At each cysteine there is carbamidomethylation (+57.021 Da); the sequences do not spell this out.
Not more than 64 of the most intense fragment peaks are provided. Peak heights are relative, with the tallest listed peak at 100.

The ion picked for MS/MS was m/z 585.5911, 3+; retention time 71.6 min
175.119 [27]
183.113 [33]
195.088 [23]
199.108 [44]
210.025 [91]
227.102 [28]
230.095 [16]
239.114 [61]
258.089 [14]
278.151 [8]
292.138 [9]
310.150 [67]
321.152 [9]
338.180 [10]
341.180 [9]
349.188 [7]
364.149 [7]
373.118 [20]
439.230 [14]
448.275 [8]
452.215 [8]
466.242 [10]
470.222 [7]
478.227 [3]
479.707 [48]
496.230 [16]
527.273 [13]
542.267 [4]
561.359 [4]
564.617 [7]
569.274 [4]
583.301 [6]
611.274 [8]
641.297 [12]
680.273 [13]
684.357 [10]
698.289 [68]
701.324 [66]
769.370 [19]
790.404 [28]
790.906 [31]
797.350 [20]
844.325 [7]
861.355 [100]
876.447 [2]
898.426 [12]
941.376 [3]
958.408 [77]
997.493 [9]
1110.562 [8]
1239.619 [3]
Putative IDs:
  THAWSDVPCDFTYR [99%]
Monoisotopic mass: 1753.7519 Da | Precursor error: -0.2 ppm | Share of listed intensity explained: 59% | Bond coverage: 10 of 13 | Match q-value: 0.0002 | Measured neutral mass: 1753.751 Da
Matched peaks:
ion	m/z
y6	861.355
y7	958.408
b6	698.289
b3	310.150
y5	701.324
b2	239.114
y7(2+)	479.707
y1	175.119
PCD internal	373.118
b7	797.350
PC-CO internal	230.095
b4	496.230
PC internal	258.089
y3	439.230
b6-H2O	680.273
y2	338.180
y2-NH3	321.152
y6-NH3	844.325
DFT internal	364.149
y4-NH3	569.274
y7-NH3	941.376

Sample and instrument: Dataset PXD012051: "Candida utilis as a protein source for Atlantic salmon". Sample from Salmo salar. Atlantic salmon were fed a fishmeal control diet or diets with soybean meal and/or Candida utilis yeast to study distal intestine responses and plasma proteome changes. Plasma from four fish per diet (fishmeal, soybean meal, soybean meal plus 200 g/kg C. utilis, fishmeal plus 200 g/kg C. utilis) was sampled after 30 days of feeding and analysed by label-free proteomics. Digestion protease: trypsin. Data acquired on Q Exactive.